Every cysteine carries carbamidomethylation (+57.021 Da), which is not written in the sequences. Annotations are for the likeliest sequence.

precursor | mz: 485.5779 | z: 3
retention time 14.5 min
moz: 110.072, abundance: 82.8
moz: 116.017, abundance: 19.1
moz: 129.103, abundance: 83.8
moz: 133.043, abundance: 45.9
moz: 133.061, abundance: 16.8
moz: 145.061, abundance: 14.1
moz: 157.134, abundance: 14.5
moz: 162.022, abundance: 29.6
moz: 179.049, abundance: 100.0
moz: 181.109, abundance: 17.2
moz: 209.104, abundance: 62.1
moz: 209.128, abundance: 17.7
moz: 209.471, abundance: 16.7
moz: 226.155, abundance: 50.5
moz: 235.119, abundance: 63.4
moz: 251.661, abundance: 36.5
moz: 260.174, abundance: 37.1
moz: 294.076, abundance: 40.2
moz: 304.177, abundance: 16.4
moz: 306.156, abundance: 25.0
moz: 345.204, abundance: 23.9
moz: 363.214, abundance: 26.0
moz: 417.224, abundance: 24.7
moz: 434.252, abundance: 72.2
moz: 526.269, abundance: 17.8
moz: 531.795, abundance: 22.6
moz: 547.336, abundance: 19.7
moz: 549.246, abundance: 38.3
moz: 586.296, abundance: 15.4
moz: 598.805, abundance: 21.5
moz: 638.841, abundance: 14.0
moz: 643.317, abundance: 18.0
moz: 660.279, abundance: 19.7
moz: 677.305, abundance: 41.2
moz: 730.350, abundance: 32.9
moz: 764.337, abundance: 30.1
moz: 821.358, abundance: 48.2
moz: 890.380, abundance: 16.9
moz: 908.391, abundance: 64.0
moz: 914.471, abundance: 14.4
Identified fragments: y1+ +C 179.05; y2+ +D 294.08; y4+ +RV 549.25; y5+ +Q 677.31; y6+ +S 764.34; y7+ +G 821.36; y8+ +S 908.39; b2+ +KP 226.16; b3+ +H 363.21; b4+ +A 434.25; b5+ +I 547.34; b10++ 531.80; b12++ +VD 638.84; y5-NH3+ 660.28; y8-H2O+ 890.38; b2-NH3+ 209.13; b3-H2O+ 345.20; b4-NH3+ 417.22; internal SG 145.06; internal HA-CO 181.11; internal HA 209.10; internal PH 235.12; internal PHA 306.16; immonium H 110.07; immonium C(cam) 133.04
Proposed peptide: KPHAISGSQRVDC (prob. 99%)
Modified residues: only the fixed ones | Formula: C59H99N21O20S | Theoretical neutral mass: 1453.7096 Da | Precursor mass error: +1.6 ppm | Explained intensity: 71% | Residues the ladder does not order: K1-P2

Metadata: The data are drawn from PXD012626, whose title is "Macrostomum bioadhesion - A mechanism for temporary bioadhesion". Biological source: Macrostomum lignano. Sample details: strain: DV1; material: tail tissue; extract: deglycosylated. Enzymatic digestion was performed using Lys-N. Fragmentation: HCD; instrument: Q Exactive.